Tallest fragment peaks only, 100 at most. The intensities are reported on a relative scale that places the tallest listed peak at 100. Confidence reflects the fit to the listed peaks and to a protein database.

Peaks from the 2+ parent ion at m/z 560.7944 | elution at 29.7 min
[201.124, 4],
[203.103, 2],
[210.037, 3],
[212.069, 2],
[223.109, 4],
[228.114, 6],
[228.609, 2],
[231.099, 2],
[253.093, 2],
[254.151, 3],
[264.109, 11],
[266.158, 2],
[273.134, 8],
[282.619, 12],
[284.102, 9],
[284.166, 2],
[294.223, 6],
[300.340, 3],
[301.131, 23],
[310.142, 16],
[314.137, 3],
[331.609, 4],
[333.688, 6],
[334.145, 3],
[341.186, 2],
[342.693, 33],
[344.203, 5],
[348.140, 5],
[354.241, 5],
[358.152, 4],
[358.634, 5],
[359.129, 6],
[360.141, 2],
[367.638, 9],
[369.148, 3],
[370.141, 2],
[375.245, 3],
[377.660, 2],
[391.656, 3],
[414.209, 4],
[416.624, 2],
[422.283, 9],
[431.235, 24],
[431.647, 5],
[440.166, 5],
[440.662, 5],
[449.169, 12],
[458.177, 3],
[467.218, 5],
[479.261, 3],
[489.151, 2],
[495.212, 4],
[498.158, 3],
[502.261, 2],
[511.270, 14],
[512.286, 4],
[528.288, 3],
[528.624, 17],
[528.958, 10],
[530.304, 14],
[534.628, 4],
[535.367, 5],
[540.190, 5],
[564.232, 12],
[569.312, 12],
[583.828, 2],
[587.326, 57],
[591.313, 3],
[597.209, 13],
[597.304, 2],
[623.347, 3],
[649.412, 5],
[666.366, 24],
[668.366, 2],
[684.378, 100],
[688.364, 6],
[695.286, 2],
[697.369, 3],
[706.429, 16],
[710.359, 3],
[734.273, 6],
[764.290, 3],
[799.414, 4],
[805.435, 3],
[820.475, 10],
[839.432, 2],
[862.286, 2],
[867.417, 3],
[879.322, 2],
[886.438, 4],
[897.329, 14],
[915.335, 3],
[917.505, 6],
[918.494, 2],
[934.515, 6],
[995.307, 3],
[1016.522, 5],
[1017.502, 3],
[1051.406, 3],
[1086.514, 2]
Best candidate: DANNGNLQLR[Label:13C(6)]
Probability correct: 90%
Other candidates: none
Chemical formula: C38[13C]6H75N17O17; Calculated mass: 1119.5728 Da; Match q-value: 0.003; Source protein: Lupus La protein (SSB, P05455); Protein positions: 288-297; Observed mass: 1119.574 Da
Marked peaks: y6 = 706.429 | y7 = 820.475 | y3 = 422.283 | y8-NH3 = 917.505 | y2 = 294.223 | y8 = 934.515 | y4 = 535.367 | y5 = 649.412

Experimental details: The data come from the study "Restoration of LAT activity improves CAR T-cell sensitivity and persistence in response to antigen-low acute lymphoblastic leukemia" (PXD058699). Organism of origin: Homo sapiens. Conditions of this sample: strain: Jurkat (CD22BBz CAR clone) co-incubated with NALM6; material: cells; time: 15 min co-incubation; extract: phosphopeptides (TiO2 and Fe-NTA enrichment); fraction: high pH fraction 6. Digestion of the proteins employed trypsin. Spectra from Q Exactive HF-X, fragmentation method HCD.